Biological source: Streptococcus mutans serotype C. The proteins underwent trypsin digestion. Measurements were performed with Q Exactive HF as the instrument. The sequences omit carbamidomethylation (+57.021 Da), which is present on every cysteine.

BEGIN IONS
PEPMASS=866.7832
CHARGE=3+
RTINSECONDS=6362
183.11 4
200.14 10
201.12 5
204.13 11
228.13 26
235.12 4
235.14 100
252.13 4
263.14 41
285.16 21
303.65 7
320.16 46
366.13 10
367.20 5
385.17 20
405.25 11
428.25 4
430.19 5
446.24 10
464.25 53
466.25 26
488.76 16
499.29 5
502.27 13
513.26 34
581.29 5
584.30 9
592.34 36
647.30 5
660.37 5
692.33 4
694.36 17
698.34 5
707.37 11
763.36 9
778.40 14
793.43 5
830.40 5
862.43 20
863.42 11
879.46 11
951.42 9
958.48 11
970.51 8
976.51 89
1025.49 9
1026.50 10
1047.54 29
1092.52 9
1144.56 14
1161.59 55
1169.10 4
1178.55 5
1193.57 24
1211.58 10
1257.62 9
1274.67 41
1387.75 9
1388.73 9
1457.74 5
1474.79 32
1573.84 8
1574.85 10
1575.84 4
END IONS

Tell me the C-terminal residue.
Lysine, symbol K.

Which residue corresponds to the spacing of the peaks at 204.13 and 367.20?
The peaks are 163.07 apart, matching tyrosine (Y) with residue mass 163.06.

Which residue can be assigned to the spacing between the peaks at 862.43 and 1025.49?
Spacing 163.06 -> tyrosine (Y), residue mass 163.06.

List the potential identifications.
YVGLNLSDYVSIINAPTADKPYGK
Assignment confidence: 99%

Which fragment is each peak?
a2 235.14
y9 976.51
y11 1161.59
y4 464.25
b3 320.16
b2 263.14
y12 1274.67
y5 592.34
internal PTADK 513.26
y14 1474.79
y10 1047.54
internal LN 228.13
b11-H2O 1193.57
internal GLN 285.16
b8 862.43
internal PTAD 385.17
y9++ 488.76
y11-NH3 1144.56
y2 204.13
y8 879.46
y6 707.37
y4-H2O 446.24
b9 M+1 1026.50
internal SDY 366.13
internal LN-CO 200.14
y13 1387.75
b9 1025.49
internal NLSD 430.19
y3 367.20
internal LS 201.12
b6 660.37
internal LNLS 428.25
internal LS-H2O 183.11

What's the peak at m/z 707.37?
That's y6 at m/z 707.37, in other words the last 6 residues (DKPYGK), charge 1+.